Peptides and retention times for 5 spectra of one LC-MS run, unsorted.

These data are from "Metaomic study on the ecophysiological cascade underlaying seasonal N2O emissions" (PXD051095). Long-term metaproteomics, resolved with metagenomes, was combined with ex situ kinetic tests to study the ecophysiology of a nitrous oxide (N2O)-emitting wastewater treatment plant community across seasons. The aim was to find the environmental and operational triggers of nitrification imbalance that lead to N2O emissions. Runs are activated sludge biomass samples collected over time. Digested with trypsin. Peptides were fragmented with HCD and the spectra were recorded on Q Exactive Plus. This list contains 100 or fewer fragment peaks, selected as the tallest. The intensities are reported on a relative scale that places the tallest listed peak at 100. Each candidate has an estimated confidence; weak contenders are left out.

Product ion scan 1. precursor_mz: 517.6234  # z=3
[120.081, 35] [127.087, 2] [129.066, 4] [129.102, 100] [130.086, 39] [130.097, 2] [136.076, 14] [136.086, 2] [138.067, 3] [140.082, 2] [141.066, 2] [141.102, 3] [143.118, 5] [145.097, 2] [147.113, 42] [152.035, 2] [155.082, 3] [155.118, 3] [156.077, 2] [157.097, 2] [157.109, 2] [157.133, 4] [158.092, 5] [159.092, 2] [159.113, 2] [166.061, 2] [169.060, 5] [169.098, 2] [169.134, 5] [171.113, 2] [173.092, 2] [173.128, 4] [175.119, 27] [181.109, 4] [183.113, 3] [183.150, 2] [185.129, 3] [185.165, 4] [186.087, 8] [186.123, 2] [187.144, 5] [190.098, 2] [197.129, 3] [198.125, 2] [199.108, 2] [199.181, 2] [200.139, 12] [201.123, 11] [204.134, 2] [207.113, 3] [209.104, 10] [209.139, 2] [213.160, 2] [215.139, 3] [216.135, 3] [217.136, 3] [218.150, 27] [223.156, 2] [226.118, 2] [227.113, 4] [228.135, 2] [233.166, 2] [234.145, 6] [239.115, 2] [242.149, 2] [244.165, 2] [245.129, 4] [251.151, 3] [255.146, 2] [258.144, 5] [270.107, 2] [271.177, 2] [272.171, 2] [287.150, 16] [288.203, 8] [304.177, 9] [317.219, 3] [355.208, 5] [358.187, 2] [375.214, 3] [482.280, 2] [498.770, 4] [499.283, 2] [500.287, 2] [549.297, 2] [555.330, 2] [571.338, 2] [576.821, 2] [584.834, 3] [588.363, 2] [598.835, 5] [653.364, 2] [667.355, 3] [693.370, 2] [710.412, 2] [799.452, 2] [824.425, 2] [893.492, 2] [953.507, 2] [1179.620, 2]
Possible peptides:
#1 FRAPVRPGDTVHAK | 0.99
Explained peaks: y1 (147.113) | y2 (218.150) | y3 (355.208) | y5 (555.330) | y8 (824.425) | b2 (304.177) | b3 (375.214) | b5 (571.338) | b9 2+ (498.770) | b10 2+ (549.297) | b11 2+ (598.835) | b12 2+ (667.355) | y1-H2O (129.102) | y1-NH3 (130.086) | y2-H2O (200.139) | y2-NH3 (201.123) | b2-NH3 (287.150) | b3-NH3 (358.187) | b6-NH3 (710.412) | b11-NH3 (1179.620) | internal-PGD (270.107) | Imm-F (120.081)
Elution time: 14.6 minutes

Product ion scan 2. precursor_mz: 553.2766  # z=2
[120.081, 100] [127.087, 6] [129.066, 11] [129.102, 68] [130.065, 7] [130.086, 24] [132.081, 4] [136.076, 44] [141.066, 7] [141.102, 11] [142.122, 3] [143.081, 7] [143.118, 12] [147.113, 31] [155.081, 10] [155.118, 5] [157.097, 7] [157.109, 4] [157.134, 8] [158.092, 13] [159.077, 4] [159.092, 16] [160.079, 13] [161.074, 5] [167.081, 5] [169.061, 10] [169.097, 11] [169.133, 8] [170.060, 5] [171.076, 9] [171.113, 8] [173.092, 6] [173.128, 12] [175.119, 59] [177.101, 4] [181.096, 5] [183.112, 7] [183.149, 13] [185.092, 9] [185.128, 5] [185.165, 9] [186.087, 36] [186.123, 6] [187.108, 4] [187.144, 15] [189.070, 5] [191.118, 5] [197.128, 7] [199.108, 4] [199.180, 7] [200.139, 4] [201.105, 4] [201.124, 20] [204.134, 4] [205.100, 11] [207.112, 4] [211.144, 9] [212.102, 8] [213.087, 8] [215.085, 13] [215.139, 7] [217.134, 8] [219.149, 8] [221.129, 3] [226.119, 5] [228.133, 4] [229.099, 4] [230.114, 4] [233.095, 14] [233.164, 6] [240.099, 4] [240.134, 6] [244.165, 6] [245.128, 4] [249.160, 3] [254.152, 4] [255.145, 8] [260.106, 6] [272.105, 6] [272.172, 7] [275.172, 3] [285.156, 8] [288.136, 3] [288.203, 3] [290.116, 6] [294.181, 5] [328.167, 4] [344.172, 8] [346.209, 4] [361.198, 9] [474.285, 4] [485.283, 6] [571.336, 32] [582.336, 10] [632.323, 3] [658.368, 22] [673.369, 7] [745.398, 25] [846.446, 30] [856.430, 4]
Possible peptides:
#1 AGMTSSPIWR | 0.99
Explained peaks: y1 (175.119) | y2 (361.198) | y3 (474.285) | y4 (571.336) | y5 (658.368) | y6 (745.398) | y7 (846.446) | b2 (129.066) | b3 (260.106) | y1-H2O (157.109) | y1-NH3 (158.092) | y2-NH3 (344.172) | internal-GMT-H2O (272.105) | internal-GMT (290.116) | Imm-W (159.092)
Elution time: 48.5 minutes

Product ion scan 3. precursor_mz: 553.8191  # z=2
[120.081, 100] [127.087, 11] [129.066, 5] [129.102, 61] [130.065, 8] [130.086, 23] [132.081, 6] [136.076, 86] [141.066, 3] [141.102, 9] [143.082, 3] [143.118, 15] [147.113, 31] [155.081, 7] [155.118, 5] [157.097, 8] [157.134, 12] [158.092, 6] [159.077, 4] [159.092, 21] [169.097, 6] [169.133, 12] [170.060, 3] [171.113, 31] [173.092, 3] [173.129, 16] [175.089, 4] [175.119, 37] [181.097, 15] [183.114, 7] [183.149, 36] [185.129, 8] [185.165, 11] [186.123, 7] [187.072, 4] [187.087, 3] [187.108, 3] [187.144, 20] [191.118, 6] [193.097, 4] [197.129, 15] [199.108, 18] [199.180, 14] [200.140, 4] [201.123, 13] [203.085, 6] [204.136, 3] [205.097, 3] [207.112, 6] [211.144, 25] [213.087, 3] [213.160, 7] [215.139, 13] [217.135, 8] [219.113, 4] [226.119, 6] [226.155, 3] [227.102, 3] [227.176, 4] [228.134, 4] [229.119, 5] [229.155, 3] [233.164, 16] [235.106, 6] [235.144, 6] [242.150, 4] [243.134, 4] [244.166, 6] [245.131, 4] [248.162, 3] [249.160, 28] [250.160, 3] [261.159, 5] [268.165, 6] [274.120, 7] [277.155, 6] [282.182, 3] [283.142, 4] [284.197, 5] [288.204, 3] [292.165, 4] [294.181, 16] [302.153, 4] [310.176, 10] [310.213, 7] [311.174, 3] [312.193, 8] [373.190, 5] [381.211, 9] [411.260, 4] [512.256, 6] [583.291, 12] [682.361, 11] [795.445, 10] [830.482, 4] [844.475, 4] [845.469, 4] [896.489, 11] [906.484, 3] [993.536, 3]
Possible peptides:
#1 LPTIVAMAYK | 0.99
Explained peaks: y1 (147.113) | y2 (310.176) | y3 (381.211) | y4 (512.256) | y5 (583.291) | y6 (682.361) | y7 (795.445) | y8 (896.489) | y9 (993.536) | b2 (211.144) | b3 (312.193) | y1-H2O (129.102) | y1-NH3 (130.086) | y2-H2O (292.165) | b3-H2O (294.181) | a2 (183.149) | a3 (284.197) | internal-AMA (274.120) | internal-VAM (302.153) | internal-VAMA (373.190) | internal-PTIV (411.260) | Imm-Y (136.076)
Elution time: 66.0 minutes

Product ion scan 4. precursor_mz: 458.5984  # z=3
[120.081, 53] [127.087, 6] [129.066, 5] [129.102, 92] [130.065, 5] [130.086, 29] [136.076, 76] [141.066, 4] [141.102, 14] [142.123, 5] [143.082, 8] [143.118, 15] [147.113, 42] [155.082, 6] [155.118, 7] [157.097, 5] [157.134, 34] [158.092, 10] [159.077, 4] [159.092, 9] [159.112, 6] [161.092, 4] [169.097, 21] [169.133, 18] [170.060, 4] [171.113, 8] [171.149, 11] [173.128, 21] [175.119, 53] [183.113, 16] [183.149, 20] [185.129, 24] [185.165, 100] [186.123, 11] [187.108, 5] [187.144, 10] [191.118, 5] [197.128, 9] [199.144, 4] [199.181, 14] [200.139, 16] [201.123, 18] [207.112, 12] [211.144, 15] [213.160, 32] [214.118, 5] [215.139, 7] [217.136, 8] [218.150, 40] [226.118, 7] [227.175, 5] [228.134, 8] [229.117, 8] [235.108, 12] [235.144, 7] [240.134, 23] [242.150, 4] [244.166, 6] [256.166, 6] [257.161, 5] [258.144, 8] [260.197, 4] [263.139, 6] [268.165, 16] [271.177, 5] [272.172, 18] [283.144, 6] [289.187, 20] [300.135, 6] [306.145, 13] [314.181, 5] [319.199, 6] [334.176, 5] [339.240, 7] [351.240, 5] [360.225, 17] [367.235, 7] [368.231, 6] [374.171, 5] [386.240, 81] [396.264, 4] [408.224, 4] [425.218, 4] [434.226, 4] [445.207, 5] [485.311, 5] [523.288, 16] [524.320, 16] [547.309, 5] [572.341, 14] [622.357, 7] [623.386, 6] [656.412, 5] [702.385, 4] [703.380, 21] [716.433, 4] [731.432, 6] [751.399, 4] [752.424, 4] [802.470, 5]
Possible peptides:
#1 AGKPLGVEVYAAAK | 0.99
Explained peaks: y1 (147.113) | y2 (218.150) | y3 (289.187) | y4 (360.225) | y5 (523.288) | y6 (622.357) | y7 (751.399) | b2 (129.066) | b3 (257.161) | b6 (524.320) | b7 (623.386) | b8 (752.424) | y1-H2O (129.102) | y1-NH3 (130.086) | y2-H2O (200.139) | y2-NH3 (201.123) | y3-H2O (271.177) | b3-NH3 (240.134) | b3-H2O 2+ (120.081) | b4-NH3 2+ (169.097) | internal-AAA (214.118) | internal-PLG (268.165) | internal-YAA (306.145) | internal-VYA (334.176) | internal-KPL (339.240) | internal-PLGV (367.235) | internal-GKPL (396.264) | Imm-Y (136.076)
Elution time: 32.4 minutes

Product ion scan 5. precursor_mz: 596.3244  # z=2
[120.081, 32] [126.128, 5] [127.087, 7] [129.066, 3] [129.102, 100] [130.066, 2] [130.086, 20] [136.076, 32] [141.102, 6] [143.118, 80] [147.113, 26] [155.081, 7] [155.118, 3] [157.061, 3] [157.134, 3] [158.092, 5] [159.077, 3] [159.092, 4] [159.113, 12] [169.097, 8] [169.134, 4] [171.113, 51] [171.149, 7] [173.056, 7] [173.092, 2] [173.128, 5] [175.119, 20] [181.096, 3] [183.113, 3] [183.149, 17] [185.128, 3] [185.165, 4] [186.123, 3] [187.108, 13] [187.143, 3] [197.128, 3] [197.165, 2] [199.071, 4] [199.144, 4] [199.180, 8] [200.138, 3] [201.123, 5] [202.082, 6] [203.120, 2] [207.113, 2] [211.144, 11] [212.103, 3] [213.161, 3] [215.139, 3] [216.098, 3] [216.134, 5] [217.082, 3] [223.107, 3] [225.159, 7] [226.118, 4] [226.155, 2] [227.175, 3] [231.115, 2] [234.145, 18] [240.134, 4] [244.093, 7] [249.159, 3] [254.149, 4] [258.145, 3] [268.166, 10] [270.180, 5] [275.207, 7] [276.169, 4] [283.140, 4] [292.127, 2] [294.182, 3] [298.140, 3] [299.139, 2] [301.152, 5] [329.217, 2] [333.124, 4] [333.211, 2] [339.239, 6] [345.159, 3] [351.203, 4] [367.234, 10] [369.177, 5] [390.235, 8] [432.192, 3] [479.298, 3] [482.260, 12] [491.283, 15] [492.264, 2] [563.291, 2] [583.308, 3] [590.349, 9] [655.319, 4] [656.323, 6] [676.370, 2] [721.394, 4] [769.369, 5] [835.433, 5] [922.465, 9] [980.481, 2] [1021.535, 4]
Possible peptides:
#1 AVVANM(ox)VTGVSK | 0.99
Explained peaks: y1 (147.113) | y2 (234.145) | y3 (333.211) | y4 (390.235) | y5 (491.283) | y6 (590.349) | y9 (922.465) | y10 (1021.535) | b2 (171.113) | b3 (270.180) | y1-H2O (129.102) | y1-NH3 (130.086) | y2-H2O (216.134) | a2 (143.118) | internal-VTG-H2O (240.134) | internal-VTG (258.145) | internal-ANM(ox) (333.124) | internal-VANM(ox) (432.192)
Elution time: 36.5 minutes